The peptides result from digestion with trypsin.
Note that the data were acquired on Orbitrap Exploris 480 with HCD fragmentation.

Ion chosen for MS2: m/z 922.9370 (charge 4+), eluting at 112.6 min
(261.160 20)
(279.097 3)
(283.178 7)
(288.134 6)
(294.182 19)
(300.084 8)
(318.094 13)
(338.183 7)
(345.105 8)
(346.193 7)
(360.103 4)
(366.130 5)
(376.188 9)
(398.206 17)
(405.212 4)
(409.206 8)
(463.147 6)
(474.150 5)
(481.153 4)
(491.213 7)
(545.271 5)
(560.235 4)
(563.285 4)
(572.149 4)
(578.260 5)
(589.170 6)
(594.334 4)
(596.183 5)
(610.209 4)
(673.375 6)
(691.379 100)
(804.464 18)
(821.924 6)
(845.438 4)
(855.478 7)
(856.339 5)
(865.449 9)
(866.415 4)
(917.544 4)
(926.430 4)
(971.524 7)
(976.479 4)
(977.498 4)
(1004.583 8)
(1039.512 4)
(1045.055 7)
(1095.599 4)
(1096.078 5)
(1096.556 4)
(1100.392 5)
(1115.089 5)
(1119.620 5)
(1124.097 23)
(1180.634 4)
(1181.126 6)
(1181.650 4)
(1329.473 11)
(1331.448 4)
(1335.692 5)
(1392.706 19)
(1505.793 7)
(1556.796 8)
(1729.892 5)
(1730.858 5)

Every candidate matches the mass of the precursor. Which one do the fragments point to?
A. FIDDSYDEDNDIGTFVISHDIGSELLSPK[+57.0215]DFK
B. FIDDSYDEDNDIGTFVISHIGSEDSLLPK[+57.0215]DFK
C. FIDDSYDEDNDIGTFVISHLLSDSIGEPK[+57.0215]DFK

B. Matching the b and y ions to the spectrum gives 20 for A, 25 for B and 21 for C.

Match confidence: 0.85
Fragment assignments: 691.379 -> y5+ | 1124.097 -> y20++ | 261.160 -> b2+ | 294.182 -> y2+ | 1392.706 -> y12+ | 804.464 -> y6+ | 398.206 -> internal PK[+57.0215]D | 318.094 -> internal DDS | 1329.473 -> b11+ | 376.188 -> b3+ | 865.449 -> y15++ | 409.206 -> y3+ | 300.084 -> internal DDS-H2O | 1004.583 -> y8+ | 345.105 -> internal DND | 971.524 -> y17++ | 1045.055 -> y18++ | 346.193 -> y5++ | 1505.793 -> y13+ | 491.213 -> b4+ | 283.178 -> internal PK[+57.0215] | 338.183 -> internal ISH | 1181.126 -> y21++ isotope | 673.375 -> y5-H2O+ | 821.924 -> y14++ | 856.339 -> b7+ | 1119.620 -> y9+ | 366.130 -> internal DSY | 545.271 -> internal PK[+57.0215]DF | 1115.089 -> y20-H2O++ | 1335.692 -> y11+ | 1100.392 -> b9+ | 1729.892 -> y15+ | 474.150 -> internal DEDN | 405.212 -> internal GTFV | 917.544 -> y7+ | 560.235 -> b5-H2O+ | 594.334 -> y4+ | 360.103 -> internal DED | 1180.634 -> y21++ | 279.097 -> internal YD